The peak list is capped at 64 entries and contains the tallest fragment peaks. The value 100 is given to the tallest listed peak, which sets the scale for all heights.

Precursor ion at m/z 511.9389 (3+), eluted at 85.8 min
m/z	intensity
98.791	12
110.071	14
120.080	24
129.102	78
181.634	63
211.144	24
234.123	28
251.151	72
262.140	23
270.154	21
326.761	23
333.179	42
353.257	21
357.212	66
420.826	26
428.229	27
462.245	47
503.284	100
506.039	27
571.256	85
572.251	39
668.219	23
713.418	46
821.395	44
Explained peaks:
  262.14 y2+ +KD
  333.18 y3+ +A
  503.28 y5+ +GL
  713.42 y7+ +PL
  357.21 y7++
  251.15 b2+ +LH
  462.25 b5+ +PGG
  821.40 b8+ +PFD
  211.14 int(PL)
  110.07 H immonium
  120.08 F immonium
First choice: LHPGGPFDPLGLAKD, 0.90
Modified residues: none; Error: -2.5 ppm; Bond coverage: 6 of 14; Termini: one end was not made by the enzyme; Order not shown by the fragments: L1-H2, P3-G5, P6-D8, P9-L10, G11-L12, K14-D15

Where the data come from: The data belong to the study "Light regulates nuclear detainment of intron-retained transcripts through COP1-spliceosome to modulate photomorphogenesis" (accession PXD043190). Organism of origin: Arabidopsis thaliana. The sample: genotype: DCS3 overexpression (HA tag); treatment: immunoprecipitation bait DCS3 (HA tag). Protein cleavage by trypsin. Mass spectrometer: Orbitrap Fusion. Fragmentation method: HCD.